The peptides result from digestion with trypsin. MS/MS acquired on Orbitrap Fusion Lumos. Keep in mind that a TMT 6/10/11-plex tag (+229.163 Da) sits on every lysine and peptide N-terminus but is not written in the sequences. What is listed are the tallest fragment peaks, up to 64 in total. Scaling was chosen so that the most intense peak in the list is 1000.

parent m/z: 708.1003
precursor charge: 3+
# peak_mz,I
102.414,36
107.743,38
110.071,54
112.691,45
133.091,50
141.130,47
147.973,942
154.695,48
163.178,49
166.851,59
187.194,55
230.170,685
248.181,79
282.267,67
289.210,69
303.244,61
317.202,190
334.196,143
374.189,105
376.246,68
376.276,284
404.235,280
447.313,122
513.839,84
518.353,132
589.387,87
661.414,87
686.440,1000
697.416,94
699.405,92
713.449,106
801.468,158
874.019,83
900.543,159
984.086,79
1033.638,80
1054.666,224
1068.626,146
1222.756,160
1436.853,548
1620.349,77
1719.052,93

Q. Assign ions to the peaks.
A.
y(1) +K 376.276
y(2) +A 447.313
y(3) +A 518.353
y(4) +A 589.387
y(5) +P 686.440
y(6) +D 801.468
y(7) +V 900.543
y(9) +PA 1068.626
y(10) 2+ +K 713.449
y(13) +PPV 1719.052
b(1) +S 317.202
b(2) +S 404.235
b(5) +PPV 697.416
b(6) +K 1054.666
b(8) +PA 1222.756
b(9) 2+ +V 661.414
b(10) +D 1436.853
b(14) 2+ 874.019
a(1) 289.210
whole tag 230.170

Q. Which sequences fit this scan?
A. SSPPVKPAVDPAAAK (prob. 99%)

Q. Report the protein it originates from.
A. Anamorsin (CIAPIN1, A0A8C0M6X1), residues 185 to 199 (shared; other genes: 2).

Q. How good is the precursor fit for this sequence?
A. Since the calculated m/z is 708.0995, the error works out to +1.2 ppm.

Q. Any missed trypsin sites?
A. Zero missed sites.